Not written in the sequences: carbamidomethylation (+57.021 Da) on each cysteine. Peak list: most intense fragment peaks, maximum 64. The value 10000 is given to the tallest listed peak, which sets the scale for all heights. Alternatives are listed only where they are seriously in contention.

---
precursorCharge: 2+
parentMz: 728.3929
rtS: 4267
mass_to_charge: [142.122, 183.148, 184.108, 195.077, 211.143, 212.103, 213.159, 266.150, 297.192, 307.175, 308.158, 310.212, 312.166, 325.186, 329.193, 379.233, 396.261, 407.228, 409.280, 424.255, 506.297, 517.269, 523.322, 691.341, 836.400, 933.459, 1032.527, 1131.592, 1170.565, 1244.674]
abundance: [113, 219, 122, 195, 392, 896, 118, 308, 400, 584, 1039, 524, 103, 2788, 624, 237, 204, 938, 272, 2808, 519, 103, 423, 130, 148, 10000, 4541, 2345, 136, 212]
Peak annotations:
* 329.193 = y3 +PGR
* 836.400 = y7
* 933.459 = y8 +P
* 1032.527 = y9 +V
* 1131.592 = y10 +V
* 1244.674 = y11 +L
* 212.103 = b2 +NP
* 325.186 = b3 +L
* 424.255 = b4 +V
* 523.322 = b5 +V
* 312.166 = y3-NH3
* 195.077 = b2-NH3
* 307.175 = b3-H2O
* 308.158 = b3-NH3
* 407.228 = b4-NH3
* 506.297 = b5-NH3
* 184.108 = a2
* 297.192 = a3
* 396.261 = a4
* 183.148 = internal PL-CO
* 211.143 = internal PL
* 213.159 = internal LV
* 310.212 = internal PLV
* 409.280 = internal PLVV
Leading candidate: NPLVVPFCTVPGR (0.99)
PTMs: only the fixed ones | Monoisotopic mass: 1454.7704 Da | Bond coverage: 6 of 12 | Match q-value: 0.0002 | Source protein: Dynein-1, subspecies f (Dhc98D, Q9VAV5) | Neutral mass: 1454.771 Da | Order not fixed by the main ion series: N1-P2, F7-V10, P11-R13

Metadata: Sample species: Drosophila melanogaster. Proteolysis was carried out with trypsin. Spectrometer: Q Exactive.